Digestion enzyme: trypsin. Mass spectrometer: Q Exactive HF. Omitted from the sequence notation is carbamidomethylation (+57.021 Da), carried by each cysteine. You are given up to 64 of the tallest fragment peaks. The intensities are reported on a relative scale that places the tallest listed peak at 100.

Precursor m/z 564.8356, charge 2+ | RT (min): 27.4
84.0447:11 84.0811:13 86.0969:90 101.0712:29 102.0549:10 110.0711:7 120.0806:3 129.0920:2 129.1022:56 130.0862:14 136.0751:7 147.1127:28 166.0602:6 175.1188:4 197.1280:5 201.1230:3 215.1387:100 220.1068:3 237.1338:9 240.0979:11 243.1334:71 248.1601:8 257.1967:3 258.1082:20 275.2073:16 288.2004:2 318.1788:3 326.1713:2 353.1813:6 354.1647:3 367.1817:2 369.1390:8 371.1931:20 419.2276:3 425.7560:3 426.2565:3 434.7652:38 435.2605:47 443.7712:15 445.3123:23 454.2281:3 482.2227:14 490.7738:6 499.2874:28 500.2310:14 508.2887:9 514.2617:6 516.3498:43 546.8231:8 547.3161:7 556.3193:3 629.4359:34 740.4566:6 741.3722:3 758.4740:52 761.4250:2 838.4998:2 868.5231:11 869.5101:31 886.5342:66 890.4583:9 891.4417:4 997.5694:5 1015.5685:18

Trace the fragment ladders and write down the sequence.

The neutral mass is 1127.657 Da for the 2+ precursor at m/z 564.8356.

y ions read from the C-terminal end; the starting point is water plus a proton (19.018):
y1 147.1127: +128.0949 = K
y2 275.2073: +128.0946 = K
y4 445.3123: +170.1050 = a mass that would fit A + V, or G + L/I
y5 516.3498: +71.0375 = A
y6 629.4359: +113.0861 = L/I
y7 758.4740: +129.0381 = E
y8 886.5342: +128.0602 = Q
y9 1015.5685: +129.0343 = E
Remainder from the last y ion to MH+: 113.10 = L/I

b ladder, read from the N-terminal end, beginning with a proton (1.007):
b2 243.1334: +242.1261 = a mass that would fit E + L/I, or K + N
b3 371.1931: +128.0597 = Q
b4 500.2310: +129.0379 = E
b ion 741.3722: +241.1412 = a mass that would fit L/I + Q
How far from the last b ion to MH+ minus water? 369.28 = a gap, left open

Given the precursor mass, the b ion at 741.3722 and the y ion at 445.3123 break bonds that are 57.01 apart: G
Given the precursor mass, the b ion at 741.3722 and the y ion at 275.2073 break bonds that are 113.09 apart: L/I

The assignment is LEQEIAGLKK, and calculation gives its mass as 1127.655 Da. The masses do not tell L from I, so that choice is not read from the ladders.

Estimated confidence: secure
Labelled peaks: Imm-E-H2O at 84.0447; Imm-K-NH3 at 84.0811; Imm-L/I at 86.0969; Imm-Q at 101.0712; Imm-E at 102.0549; y1-H2O at 129.1022; y1-NH3 at 130.0862; y1 at 147.1127; a2 at 215.1387; int(EQ-H2O) at 240.0979; b2 at 243.1334; y2-H2O at 257.1967; int(EQ) at 258.1082; y2 at 275.2073; b3-H2O at 353.1813; b3-NH3 at 354.1647; b3 at 371.1931; y8-H2O^2+ at 434.7652; y8-NH3^2+ at 435.2605; y8^2+ at 443.7712; y4 at 445.3123; b4-H2O at 482.2227; y9-H2O^2+ at 499.2874; b4 at 500.2310; y9^2+ at 508.2887; y5 at 516.3498; parent-NH3^2+ at 556.3193; y6 at 629.4359; y7-H2O at 740.4566; b7 at 741.3722; y7 at 758.4740; y8-H2O at 868.5231; y8-NH3 at 869.5101; y8 at 886.5342; y9-H2O at 997.5694; y9 at 1015.5685